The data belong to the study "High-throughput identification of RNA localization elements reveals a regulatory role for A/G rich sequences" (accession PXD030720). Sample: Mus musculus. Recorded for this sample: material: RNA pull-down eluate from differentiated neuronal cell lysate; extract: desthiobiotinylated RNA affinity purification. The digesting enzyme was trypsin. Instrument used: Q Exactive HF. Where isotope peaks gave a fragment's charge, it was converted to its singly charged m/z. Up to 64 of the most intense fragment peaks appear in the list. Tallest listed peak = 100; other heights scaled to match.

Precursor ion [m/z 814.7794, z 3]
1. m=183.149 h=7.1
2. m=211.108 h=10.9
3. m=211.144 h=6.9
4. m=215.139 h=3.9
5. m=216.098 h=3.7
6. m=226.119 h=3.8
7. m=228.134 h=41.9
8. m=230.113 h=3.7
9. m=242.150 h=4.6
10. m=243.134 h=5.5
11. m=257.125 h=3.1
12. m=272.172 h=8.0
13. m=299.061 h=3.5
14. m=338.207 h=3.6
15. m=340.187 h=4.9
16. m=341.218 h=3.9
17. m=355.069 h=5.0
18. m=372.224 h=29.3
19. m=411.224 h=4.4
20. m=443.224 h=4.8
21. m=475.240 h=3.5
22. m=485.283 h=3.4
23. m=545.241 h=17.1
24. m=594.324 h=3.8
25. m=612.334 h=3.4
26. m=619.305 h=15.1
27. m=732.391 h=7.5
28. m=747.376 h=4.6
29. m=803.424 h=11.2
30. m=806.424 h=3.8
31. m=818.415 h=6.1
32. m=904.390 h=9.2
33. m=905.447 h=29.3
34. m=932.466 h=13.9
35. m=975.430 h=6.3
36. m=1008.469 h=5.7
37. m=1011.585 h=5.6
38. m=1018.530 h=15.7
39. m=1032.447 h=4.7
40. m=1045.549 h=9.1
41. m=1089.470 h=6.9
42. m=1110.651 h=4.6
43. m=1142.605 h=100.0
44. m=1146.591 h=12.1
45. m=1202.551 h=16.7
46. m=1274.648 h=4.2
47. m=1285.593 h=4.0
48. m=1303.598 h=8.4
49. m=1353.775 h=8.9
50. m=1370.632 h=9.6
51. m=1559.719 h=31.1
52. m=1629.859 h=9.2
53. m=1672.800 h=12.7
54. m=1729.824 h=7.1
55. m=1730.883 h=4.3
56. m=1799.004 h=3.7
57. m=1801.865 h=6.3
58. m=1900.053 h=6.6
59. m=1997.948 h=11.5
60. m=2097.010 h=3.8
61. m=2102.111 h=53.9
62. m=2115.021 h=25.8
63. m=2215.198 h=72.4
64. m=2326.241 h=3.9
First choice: VQISDTGQFLGSVVSPDKIVPQK, 0.90
PTMs: none
Mass error: -0.1 ppm
Bond coverage: 8 of 22
Precursor neutral mass: 2441.316 Da
Matched peaks: b2-NH3+ at 211.108, b2+ at 228.134, b3+ at 341.218, y3+ at 372.224, b4-NH3+ at 411.224, y9+ at 1011.585, y10+ at 1110.651, y13+ at 1353.775, y17+ at 1799.004, y18+ at 1900.053, y20+ at 2102.111, y21+ at 2215.198, y22-NH3+ at 2326.241